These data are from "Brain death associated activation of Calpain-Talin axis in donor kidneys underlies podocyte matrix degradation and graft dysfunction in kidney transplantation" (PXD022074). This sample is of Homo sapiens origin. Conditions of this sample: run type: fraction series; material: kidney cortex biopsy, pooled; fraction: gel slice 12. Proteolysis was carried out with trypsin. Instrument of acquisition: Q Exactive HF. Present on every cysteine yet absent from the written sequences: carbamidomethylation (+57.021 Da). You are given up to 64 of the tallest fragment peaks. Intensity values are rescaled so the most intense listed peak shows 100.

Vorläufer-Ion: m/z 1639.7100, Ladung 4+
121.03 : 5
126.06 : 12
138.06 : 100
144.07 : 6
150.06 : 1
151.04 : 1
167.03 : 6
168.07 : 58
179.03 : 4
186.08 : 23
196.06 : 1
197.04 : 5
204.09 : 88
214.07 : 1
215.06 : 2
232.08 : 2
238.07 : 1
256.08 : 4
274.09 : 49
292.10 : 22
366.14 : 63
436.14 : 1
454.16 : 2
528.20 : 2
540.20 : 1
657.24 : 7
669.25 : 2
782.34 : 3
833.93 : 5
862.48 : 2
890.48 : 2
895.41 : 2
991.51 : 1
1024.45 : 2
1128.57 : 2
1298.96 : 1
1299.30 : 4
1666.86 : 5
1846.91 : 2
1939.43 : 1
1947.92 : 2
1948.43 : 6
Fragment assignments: no assignments
Top candidate: unassigned
Neutral mass: 6554.811 Da